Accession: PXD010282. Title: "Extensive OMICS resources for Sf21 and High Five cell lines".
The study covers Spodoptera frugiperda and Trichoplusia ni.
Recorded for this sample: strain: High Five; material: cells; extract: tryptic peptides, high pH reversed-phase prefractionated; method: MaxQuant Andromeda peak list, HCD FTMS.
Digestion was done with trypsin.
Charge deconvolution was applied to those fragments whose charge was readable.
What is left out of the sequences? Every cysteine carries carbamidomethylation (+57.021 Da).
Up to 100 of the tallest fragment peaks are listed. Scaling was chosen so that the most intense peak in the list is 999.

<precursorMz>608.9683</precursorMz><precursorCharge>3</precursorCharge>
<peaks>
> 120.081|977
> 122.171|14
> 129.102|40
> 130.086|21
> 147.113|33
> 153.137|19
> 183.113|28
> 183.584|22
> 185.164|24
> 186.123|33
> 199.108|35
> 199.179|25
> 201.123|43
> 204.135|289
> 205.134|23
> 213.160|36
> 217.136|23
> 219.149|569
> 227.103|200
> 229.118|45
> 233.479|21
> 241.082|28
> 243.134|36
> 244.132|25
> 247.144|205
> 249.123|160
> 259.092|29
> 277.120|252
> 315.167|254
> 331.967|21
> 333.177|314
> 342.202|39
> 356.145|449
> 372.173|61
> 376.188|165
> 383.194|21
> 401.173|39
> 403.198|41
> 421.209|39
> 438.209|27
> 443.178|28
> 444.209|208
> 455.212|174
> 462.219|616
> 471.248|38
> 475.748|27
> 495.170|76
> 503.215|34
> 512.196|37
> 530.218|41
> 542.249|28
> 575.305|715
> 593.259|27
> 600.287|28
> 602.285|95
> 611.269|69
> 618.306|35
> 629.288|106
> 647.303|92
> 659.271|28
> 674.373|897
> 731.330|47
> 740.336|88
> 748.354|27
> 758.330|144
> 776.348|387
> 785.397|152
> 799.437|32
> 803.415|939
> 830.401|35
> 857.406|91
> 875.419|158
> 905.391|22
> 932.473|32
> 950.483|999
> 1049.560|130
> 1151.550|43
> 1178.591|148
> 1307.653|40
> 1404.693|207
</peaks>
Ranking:
- FVSSPEEVFEVIEEGK	99%
Elemental formula: C83H125N17O29
Precursor error: +0.1 ppm
Matched intensity: 90%
Backbone bonds with an ion: 12 of 15
Neutral mass: 1823.883 Da
Order not shown by the fragments: F1-V2, P5-E6
Matched peaks: 120.08 immonium F; 129.10 y1-H2O; 130.09 y1-NH3; 147.11 y1; 185.16 int(VI-CO); 186.12 y2-H2O; 199.11 int(PE-CO); 201.12 int(EV-CO); 204.14 y2; 213.16 int(VI); 219.15 a2; 227.10 int(PE); 229.12 int(EV); 241.08 int(EE-H2O); 243.13 int(IE); 247.14 b2; 249.12 int(FE-CO); 259.09 int(EE); 277.12 int(FE); 315.17 y3-H2O; 333.18 y3; 342.20 int(EVI); 356.15 int(PEE); 376.19 int(EVF); 403.20 b4-H2O; 421.21 b4; 443.18 int(SPEE); 444.21 y4-H2O; 455.21 int(PEEV); 462.22 y4; 471.25 int(EVIE); 475.75 y8^2; 575.31 y5; 602.29 int(PEEVF); 629.29 b6-H2O; 647.30 b6; 674.37 y6; 731.33 int(PEEVFE); 748.35 a7; 758.33 b7-H2O; 776.35 b7; 803.42 y7; 857.41 b8-H2O; 875.42 b8; 932.47 y8-H2O; 950.48 y8; 1049.56 y9; 1178.59 y10; 1404.69 y12